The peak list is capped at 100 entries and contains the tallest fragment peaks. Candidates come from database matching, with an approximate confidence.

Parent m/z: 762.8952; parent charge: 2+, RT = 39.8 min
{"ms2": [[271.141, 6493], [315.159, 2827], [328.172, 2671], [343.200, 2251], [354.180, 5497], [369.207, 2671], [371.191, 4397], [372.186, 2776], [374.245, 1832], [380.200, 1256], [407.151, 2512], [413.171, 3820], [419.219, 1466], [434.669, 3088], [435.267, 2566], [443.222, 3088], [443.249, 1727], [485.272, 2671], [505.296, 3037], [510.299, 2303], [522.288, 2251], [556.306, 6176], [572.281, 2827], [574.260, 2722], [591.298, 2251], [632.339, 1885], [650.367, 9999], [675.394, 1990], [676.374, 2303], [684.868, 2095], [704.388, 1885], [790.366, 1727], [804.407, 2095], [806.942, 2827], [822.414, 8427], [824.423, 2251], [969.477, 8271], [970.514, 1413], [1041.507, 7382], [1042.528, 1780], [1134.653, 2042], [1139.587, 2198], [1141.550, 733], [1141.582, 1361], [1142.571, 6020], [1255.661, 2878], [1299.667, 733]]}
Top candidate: AAQITAFGDGASFLR, probability 0.99
Modifications: none
Elemental formula: C68H105N19O21
Matched intensity: 35%
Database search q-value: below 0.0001
Protein match: Nucleotidyltransferase-like domain-containing protein (CCNA_00992, A0A0H3C579)
Peak assignments: {"y6": 650.367, "y8": 822.414, "y9": 969.477, "b3": 271.141, "b6": 556.306, "b5": 485.272, "y3": 435.267, "QIT internal": 343.200, "y8-H2O": 804.407, "y6-H2O": 632.339, "y11": 1141.550}

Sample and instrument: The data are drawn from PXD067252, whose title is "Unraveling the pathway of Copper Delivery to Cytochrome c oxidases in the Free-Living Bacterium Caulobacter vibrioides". The biological source of the sample is Caulobacter vibrioides NA1000. Sample details: strain: NA1000; material: whole cells. Digest: trypsin. Note that the instrument was timsTOF Pro.